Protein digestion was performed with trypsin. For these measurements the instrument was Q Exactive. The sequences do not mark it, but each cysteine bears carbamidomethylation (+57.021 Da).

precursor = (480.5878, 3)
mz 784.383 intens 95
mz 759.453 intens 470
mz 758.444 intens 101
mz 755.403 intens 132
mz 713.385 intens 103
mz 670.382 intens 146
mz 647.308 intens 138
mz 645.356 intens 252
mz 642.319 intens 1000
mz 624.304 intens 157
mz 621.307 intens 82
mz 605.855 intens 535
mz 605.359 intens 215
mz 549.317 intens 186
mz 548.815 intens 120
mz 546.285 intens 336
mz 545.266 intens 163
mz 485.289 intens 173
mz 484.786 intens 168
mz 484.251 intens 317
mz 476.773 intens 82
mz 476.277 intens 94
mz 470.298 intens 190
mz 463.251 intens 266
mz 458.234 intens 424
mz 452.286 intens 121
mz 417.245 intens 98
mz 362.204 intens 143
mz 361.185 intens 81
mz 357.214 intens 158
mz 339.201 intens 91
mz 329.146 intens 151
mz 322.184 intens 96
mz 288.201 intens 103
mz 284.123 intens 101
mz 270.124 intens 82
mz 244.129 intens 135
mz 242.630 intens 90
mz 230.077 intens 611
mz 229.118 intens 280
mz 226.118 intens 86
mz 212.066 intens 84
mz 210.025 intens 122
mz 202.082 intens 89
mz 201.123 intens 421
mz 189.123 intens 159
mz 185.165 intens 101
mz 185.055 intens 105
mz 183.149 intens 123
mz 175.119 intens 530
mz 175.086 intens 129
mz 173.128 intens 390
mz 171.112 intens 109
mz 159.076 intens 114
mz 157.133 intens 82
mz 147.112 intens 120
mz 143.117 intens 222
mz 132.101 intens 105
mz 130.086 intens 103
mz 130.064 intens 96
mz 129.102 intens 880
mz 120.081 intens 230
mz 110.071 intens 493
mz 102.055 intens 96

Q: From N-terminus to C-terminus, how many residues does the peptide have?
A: It has 13 residues.

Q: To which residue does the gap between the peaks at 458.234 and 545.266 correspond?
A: Difference 87.032, in line with serine (S) (residue mass 87.032).

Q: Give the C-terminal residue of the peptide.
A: R = arginine.

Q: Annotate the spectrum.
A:
  175.119 y1+
  361.185 y3+
  458.234 y4+
  545.266 y5+
  642.319 y6+
  755.403 y7+
  230.077 b2+
  329.146 b3+
  624.304 y6-H2O+
  212.066 b2-H2O+
  202.082 a2+
  284.123 internal PAD
  357.214 internal LDK
  470.298 internal LDKL

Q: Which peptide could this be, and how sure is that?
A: DNVLDKLPSPADR [99%]

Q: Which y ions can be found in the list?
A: y1, y3, y4, y5, y6 and y7.